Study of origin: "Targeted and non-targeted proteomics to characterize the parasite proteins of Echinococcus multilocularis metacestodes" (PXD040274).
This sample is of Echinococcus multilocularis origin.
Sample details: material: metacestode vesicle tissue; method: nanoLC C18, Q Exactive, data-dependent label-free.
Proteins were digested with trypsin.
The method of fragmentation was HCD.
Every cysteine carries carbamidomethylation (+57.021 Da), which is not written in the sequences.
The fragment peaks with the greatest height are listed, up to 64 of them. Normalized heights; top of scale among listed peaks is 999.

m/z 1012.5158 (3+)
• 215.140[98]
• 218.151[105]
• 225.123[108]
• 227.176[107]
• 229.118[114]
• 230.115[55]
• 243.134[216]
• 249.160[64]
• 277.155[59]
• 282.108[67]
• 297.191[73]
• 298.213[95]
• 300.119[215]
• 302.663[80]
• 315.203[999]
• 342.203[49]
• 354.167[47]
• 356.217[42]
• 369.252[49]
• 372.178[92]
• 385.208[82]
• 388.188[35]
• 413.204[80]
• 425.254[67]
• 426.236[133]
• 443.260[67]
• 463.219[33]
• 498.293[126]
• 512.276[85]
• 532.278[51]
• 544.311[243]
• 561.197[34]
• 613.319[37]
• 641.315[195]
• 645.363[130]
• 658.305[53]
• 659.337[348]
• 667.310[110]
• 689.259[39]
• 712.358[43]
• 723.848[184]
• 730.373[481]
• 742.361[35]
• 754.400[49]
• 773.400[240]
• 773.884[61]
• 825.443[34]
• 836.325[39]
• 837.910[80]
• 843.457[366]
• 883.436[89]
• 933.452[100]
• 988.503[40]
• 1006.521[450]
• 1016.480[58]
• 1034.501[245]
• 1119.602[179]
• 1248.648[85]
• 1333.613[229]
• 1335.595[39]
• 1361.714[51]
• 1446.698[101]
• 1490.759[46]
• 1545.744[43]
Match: LLAAEFQCTPSDLVELELYLADTQPAK 99%
Chemical formula: C136H215N31O45S; Theoretical neutral mass: 3034.5209 Da; Precursor mass error: +1.5 ppm; Share of listed intensity explained: 83%; Cleavages seen: 20 of 26; Protein match: Aspartyl aminopeptidase (EmuJ_001083400, A0A068YIJ3); Position in protein: 844-870
Labelled peaks:
- internal-EL-CO, 215.14
- y2, 218.15
- internal-EL-H2O, 225.12
- b2, 227.18
- internal-DL, 229.12
- internal-TQ, 230.12
- internal-EL, 243.13
- internal-LY-CO, 249.16
- internal-LY, 277.16
- internal-PSD-H2O, 282.11
- y3-H2O, 297.19
- b3, 298.21
- internal-PSD, 300.12
- y3, 315.20
- internal-LVE, 342.20
- internal-ELE-H2O, 354.17
- internal-LEL, 356.22
- b4, 369.25
- internal-ELE, 372.18
- internal-LAAE, 385.21
- internal-PSDL, 413.20
- y4-H2O, 425.25
- y4-NH3, 426.24
- y4, 443.26
- internal-YLAD, 463.22
- b5, 498.29
- internal-PSDLV, 512.28
- y5, 544.31
- internal-PSDLVE, 641.32
- b6, 645.36
- y6, 659.34
- y7-H2O, 712.36
- y7, 730.37
- y8-H2O, 825.44
- y8, 843.46
- b8, 933.45
- y9-H2O, 988.50
- y9, 1006.52
- b9-H2O, 1016.48
- b9, 1034.50
- y10, 1119.60
- y11, 1248.65
- b12, 1333.61
- b13, 1446.70
- y13, 1490.76